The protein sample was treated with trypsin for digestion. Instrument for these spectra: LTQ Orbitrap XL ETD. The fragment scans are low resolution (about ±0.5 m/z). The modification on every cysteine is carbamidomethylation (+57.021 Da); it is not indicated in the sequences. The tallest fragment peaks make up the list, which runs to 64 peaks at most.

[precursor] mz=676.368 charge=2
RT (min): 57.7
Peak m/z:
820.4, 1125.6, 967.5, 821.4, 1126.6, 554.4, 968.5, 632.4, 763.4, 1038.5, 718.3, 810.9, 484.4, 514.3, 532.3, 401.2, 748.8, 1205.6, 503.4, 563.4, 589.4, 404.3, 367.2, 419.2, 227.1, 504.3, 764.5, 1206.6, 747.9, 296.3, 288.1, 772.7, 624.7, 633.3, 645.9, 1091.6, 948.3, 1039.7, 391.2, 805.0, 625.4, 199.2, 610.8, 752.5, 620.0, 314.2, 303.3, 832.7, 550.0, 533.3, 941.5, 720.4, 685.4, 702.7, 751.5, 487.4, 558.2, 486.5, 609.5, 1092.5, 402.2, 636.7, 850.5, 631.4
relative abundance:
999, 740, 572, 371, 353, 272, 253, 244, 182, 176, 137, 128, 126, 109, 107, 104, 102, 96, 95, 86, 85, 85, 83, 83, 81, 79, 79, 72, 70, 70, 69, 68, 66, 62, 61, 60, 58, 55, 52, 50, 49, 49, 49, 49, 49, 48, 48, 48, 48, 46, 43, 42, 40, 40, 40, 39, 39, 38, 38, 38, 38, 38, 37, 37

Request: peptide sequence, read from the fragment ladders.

Neutral mass 1350.721 Da (precursor m/z 676.368, 2+).

Stepping through the y ions from the C-terminus, beginning from water plus a proton (19.018):
y ion 303.3: +284.3 = a gap that may be F + H, or H + M(+15.99), or K/Q + R (this step gives no order)
y ion 404.3: +101.0 = T
y ion 503.4: +99.1 = V
y ion 632.4: +129.0 = E
y ion 763.4: +131.0 = M
y ion 820.4: +57.0 = G
y ion 967.5: +147.1 = F
y ion 1038.5: +71.0 = A
y ion 1125.6: +87.1 = S
Gap from the last y ion to MH+: 226.1 = a gap that may be E + P, or L/I + L/I (this step gives no order)

b ladder from the N-terminus, baseline proton = 1.007:
b2 227.1: +226.1 = a gap that may be E + P, or L/I + L/I (this step gives no order)
b3 314.2: +87.1 = S
b5 532.3: +218.1 = a gap that may be A + F, or A + M(+15.99), or M + S (this step gives no order)
b6 589.4: +57.1 = G
b7 720.4: +131.0 = M
b9 948.3: +227.9 = a gap that may be D + L/I, or E + V, or M + P, or N + N (this step gives no order)
b ion 1205.6: +257.3 = a gap that may be A + W, or C(+57.02) + P, or E + K/Q, or R + T (this step gives no order)
Subtracting water and the last b ion from MH+: 128.1 = K/Q

From b 1205.6, y 303.3 and the neutral mass: 156.2 = a gap that may be R, or G + V (this step gives no order)

These singly charged ions give only part of the sequence: [gap 226.1]SAFGMEVT[gap 156.2](K/Q).

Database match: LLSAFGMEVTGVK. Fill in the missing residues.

226.1 = LL (calculated 226.168)
156.2 = GV (calculated 156.090)
Total: 1350.722 Da calculated, 1350.721 Da from the precursor.

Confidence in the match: very high, 99%
Identified fragments: y3 303.3, y4 404.3, y5 503.4, y6 632.4, y7 763.4, y8 820.4, y9 967.5, y9^2+ 484.4, y10 1038.5, y11 1125.6, y11^2+ 563.4, y12^2+ 620.0, b2 227.1, b3 314.2, b5 532.3, b6 589.4, b7 720.4, b9 948.3, b12 1205.6, y11-18^2+ 554.4, b3-18 296.3, b4-18 367.2, b5-18 514.3, a2 199.2, b5 13C 533.3, y6 13C 633.3, y7 13C 764.5, y8 13C 821.4, y9 13C 968.5, y10 13C 1039.7, y11 13C 1126.6, b12 13C 1206.6